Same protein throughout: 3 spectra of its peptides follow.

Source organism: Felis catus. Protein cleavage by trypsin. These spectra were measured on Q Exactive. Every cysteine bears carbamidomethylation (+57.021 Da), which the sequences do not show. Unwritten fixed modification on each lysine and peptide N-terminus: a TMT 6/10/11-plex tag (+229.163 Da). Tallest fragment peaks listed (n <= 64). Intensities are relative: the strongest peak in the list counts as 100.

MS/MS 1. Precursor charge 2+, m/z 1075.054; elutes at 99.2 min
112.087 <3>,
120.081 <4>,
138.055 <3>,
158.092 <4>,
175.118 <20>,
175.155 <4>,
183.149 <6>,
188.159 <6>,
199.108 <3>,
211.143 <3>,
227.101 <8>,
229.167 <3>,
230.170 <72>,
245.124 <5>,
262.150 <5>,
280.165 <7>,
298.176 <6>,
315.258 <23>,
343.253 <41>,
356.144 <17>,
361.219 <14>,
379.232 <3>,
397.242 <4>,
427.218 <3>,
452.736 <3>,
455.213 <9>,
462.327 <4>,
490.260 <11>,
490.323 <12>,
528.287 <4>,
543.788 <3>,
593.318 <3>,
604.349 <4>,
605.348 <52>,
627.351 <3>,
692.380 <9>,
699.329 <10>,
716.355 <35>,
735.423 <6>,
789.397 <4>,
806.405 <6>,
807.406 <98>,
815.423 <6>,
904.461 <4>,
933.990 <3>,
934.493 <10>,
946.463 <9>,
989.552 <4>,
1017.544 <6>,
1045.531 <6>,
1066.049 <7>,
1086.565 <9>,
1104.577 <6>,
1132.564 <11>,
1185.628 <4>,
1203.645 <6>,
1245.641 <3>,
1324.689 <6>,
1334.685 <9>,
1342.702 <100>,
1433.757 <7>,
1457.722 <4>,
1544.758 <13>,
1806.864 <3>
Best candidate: LFDSDPISVMVPEEVSR (confidence 0.99)
Ion assignments: 175.12 (y1), 262.15 (y2), 361.22 (y3), 490.26 (y4), 716.36 (y6), 815.42 (y7), 946.46 (y8), 1045.53 (y9), 1132.56 (y10), 1245.64 (y11), 1342.70 (y12), 1457.72 (y13), 1544.76 (y14), 1806.86 (y16), 343.25 (b1), 490.32 (b2), 605.35 (b3), 692.38 (b4), 807.41 (b5), 904.46 (b6), 1017.54 (b7), 1104.58 (b8), 1203.65 (b9), 1334.69 (b10), 1433.76 (b11), 158.09 (y1-NH3), 245.12 (y2-NH3), 699.33 (y6-NH3), 1324.69 (y12-H2O), 789.40 (b5-H2O), 1086.57 (b8-H2O), 1185.63 (b9-H2O), 315.26 (a1), 462.33 (a2), 989.55 (a7), 1066.05 (p-H2O++), 183.15 (PI-CO internal), 199.11 (PE-CO internal), 211.14 (PI internal), 227.10 (PE internal), 280.17 (PIS-H2O internal), 298.18 (PIS internal), 356.14 (PEE internal), 397.24 (PISV internal), 455.21 (VPEE internal), 528.29 (PISVM internal), 627.35 (PISVMV internal), 112.09 (immonium R-NH3), 120.08 (immonium F), 230.17 (whole tag)

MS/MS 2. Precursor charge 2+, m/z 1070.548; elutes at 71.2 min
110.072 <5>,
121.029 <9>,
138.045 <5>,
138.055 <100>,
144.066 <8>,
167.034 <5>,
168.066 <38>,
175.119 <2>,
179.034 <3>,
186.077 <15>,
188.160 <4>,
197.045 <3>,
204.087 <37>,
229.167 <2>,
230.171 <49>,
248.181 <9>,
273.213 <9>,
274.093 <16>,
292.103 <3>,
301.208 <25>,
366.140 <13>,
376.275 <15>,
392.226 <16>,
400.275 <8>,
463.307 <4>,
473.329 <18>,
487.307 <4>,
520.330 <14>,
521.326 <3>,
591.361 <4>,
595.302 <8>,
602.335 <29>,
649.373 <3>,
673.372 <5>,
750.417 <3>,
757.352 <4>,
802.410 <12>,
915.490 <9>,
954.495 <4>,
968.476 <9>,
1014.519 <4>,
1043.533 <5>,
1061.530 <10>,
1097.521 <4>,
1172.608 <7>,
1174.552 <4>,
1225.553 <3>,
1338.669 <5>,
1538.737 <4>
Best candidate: AVSDAELQEMSTEGSK (confidence 0.99)
Ion assignments: 376.28 (y1), 463.31 (y2), 520.33 (y3), 649.37 (y4), 750.42 (y5), 968.48 (y7), 1097.52 (y8), 1338.67 (y10), 1538.74 (y12), 301.21 (b1), 400.28 (b2), 487.31 (b3), 602.34 (b4), 673.37 (b5), 802.41 (b6), 915.49 (b7), 1172.61 (b9), 273.21 (a1), 1061.53 (p-H2O++), 230.17 (whole tag)

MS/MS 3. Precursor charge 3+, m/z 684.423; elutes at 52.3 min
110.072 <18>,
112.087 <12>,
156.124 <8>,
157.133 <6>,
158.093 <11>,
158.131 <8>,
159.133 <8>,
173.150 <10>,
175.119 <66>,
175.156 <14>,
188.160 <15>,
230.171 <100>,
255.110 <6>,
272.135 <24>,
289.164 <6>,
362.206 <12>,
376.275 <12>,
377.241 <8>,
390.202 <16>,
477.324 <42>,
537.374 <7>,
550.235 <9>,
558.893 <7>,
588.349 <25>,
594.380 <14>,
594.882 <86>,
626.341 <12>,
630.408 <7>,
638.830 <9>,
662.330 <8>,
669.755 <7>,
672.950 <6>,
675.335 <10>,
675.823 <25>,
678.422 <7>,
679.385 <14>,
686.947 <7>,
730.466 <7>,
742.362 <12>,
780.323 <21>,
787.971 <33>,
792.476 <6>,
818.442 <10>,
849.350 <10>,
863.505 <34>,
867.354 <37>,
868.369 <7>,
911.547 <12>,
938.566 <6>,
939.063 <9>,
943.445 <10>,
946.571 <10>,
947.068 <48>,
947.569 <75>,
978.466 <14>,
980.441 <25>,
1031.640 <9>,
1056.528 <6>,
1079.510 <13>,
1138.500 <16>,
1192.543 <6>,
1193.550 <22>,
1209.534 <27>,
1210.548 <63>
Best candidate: KKEDALSDTK (confidence 0.99)
Ion assignments: 376.28 (y1), 477.32 (y2), 679.39 (y4), 792.48 (y5), 863.51 (y6), 537.37 (b3++), 594.88 (b4++), 630.41 (b5++), 686.95 (b6++), 730.47 (b7++), 787.97 (b8++), 678.42 (p-H2O+++), 230.17 (whole tag)
Apparently also in the isolation window: CCTESLVNR, 2+, precursor 684.34. Ions: 175.12 (y1), 289.16 (y2), 550.24 (b2), 588.35 (y5), 780.32 (b4), 818.44 (y7), 867.35 (b5), 978.47 (y8), 980.44 (b6), 1079.51 (b7), 1193.55 (b8)

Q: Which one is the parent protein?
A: Clusterin (CLU, A0ABI7ZKA1).

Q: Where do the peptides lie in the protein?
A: AVSDAELQEMSTEGSK (35-50), KKEDALSDTK (90-99), LFDSDPISVMVPEEVSR (418-434).

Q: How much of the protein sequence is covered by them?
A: 9% of the protein: 43 of 458 residues.